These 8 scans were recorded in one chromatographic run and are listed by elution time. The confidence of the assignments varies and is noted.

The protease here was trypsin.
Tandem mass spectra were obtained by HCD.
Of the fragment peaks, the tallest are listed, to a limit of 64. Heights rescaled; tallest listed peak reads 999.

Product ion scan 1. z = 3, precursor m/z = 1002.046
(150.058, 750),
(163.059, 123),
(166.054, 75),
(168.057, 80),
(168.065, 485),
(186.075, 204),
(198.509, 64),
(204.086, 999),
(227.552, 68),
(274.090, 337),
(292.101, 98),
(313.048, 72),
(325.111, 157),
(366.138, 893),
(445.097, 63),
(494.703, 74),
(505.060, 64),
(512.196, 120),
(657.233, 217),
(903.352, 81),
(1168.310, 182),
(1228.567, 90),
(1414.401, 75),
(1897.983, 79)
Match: no confident match
Precursor neutral mass: 3003.116 Da

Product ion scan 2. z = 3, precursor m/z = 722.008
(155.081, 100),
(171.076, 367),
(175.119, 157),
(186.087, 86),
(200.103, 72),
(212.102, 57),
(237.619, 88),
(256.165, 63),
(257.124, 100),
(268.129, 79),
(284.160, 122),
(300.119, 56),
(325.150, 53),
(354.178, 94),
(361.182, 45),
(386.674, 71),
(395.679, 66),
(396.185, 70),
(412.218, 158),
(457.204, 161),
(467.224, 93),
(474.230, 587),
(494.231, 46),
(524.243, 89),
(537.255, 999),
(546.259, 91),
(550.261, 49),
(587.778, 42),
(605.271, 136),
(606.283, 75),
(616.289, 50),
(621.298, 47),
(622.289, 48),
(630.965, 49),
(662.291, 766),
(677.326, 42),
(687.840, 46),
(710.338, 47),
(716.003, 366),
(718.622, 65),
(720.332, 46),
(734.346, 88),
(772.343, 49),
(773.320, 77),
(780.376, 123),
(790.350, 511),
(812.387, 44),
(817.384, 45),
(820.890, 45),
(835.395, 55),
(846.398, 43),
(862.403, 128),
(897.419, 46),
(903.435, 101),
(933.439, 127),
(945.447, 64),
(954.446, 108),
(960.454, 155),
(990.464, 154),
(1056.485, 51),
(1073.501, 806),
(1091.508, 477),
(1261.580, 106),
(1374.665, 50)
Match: not identified
Precursor neutral mass: 2163.002 Da

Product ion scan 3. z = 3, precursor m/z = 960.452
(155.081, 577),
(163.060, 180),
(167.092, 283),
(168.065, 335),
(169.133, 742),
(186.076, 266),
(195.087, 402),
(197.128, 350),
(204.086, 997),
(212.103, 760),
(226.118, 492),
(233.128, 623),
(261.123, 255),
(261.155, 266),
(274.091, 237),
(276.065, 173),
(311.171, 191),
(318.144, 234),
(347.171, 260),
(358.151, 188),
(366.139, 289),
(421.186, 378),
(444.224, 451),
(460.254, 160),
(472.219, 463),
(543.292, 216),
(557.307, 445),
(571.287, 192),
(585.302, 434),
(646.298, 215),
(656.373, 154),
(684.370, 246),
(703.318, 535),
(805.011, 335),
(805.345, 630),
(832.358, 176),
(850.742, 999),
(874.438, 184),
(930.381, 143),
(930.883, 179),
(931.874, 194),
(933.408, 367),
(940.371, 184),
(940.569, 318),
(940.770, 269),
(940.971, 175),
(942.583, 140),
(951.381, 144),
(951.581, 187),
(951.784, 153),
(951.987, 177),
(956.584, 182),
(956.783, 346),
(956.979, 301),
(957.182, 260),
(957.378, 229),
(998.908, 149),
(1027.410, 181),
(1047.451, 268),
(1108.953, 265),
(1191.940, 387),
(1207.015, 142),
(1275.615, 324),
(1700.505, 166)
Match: DDVPGPSTGGSLRDPEPEQAGPSSGVTNR
Est. probability: 60%
Precursor neutral mass: 2878.334 Da
Peak annotations: 850.742 [y26 3+] | 874.438 [y9] | 1275.615 [y26 2+]

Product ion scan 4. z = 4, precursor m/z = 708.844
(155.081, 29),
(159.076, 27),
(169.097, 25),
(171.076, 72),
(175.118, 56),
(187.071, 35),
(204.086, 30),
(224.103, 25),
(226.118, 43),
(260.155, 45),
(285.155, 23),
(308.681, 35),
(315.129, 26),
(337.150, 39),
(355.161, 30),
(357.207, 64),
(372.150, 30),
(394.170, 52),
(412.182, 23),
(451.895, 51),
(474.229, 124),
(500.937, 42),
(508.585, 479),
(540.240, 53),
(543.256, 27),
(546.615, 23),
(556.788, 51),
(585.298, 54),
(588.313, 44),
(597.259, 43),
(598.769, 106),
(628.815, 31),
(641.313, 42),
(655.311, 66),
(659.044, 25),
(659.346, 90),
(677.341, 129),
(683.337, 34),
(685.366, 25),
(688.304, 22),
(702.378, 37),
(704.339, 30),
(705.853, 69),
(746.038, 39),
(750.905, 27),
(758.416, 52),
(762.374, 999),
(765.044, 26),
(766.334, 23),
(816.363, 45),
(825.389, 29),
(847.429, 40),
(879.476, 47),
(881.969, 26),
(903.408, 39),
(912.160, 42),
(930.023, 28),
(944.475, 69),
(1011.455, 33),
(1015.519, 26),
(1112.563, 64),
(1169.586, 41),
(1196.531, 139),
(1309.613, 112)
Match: M[Oxidation]SAGQALDHPWVITMAAGSSM[Oxidation]KNLQR
Est. probability: 30%
Other contenders: M[Oxidation]SAGQALDHPWVITM[Oxidation]AAGSSMKNLQR 25%
Too few site-determining ions to place the modification firmly.
Precursor neutral mass: 2831.347 Da
Peak annotations for the leading candidate: 159.076 [internal-SA] | 171.076 [b2-CH4SO] | 175.118 [y1] | 597.259 [b11-NH3 2+] | 655.311 [b12 2+] | 704.339 [precursor-H2O 4+] | 705.853 [y13 2+] | 762.374 [b14 2+] | 944.475 [y17-H2O 2+] | 1309.613 [b12]

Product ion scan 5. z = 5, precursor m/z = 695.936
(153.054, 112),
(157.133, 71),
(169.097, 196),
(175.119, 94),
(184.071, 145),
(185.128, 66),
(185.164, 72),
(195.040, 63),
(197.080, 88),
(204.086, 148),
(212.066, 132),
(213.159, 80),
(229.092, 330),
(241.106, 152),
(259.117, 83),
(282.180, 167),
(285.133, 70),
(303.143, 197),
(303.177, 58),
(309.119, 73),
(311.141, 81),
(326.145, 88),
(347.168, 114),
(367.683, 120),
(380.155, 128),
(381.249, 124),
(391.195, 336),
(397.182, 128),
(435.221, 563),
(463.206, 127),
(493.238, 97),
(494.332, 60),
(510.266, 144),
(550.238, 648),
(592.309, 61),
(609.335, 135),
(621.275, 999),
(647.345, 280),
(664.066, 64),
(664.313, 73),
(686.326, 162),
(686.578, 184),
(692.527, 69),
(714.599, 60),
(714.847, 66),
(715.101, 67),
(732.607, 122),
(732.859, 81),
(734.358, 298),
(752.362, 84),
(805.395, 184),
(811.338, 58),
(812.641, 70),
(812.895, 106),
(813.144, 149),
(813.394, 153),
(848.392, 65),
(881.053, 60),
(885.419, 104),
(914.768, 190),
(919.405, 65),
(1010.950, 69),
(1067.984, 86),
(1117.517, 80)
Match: NNPAIVIIGNNGQIHYDHQNDGASQALASC[Carbamidomethyl]QR
Est. probability: 90%
Precursor neutral mass: 3474.644 Da
Peak annotations: 157.133 [internal-AI-CO] | 169.097 [internal-PA] | 175.119 [y1] | 185.128 [internal-AI] | 185.164 [internal-IV-CO] | 212.066 [b2-NH3] | 213.159 [internal-IV] | 229.092 [b2] | 282.180 [internal-PAI] | 303.177 [y2] | 309.119 [b3-NH3] | 311.141 [y5 2+] | 326.145 [b3] | 367.683 [y6 2+] | 380.155 [b4-NH3] | 381.249 [internal-PAIV] | 397.182 [b4] | 463.206 [y3] | 493.238 [b5-NH3] | 494.332 [internal-PAIVI] | 510.266 [b5] | 550.238 [y4] | 592.309 [b6-NH3] | 609.335 [b6] | 621.275 [y5] | 692.527 [precursor-NH3 5+] | 734.358 [y6] | 805.395 [y7] | 881.053 [y24 3+] | 914.768 [b26 3+]

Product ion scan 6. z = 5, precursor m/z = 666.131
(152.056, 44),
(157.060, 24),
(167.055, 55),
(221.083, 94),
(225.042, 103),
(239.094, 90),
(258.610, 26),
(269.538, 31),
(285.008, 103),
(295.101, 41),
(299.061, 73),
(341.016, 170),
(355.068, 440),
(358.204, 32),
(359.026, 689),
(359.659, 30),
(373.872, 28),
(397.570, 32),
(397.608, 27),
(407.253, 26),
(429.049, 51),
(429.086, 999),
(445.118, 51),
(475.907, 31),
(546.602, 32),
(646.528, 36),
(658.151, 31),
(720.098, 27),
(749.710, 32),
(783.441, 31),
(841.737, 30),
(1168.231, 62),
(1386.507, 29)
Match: unknown
Precursor neutral mass: 3325.619 Da

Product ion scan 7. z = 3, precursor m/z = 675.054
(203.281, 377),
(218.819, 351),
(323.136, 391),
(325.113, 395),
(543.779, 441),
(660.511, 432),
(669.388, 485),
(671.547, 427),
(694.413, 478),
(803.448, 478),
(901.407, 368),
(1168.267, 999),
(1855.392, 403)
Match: TGVTGPYVLGTGLILYALSK
Est. probability: 55%
Precursor neutral mass: 2022.140 Da
Peak annotations: 669.388 [precursor-NH3 3+] | 694.413 [y6]

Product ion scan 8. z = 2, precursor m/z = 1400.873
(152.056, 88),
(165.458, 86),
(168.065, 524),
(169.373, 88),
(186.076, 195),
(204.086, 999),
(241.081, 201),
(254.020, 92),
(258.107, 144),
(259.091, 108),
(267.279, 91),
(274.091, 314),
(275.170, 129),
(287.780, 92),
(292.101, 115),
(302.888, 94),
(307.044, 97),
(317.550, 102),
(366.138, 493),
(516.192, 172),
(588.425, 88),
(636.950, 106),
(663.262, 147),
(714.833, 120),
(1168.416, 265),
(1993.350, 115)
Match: unidentified
Precursor neutral mass: 2799.731 Da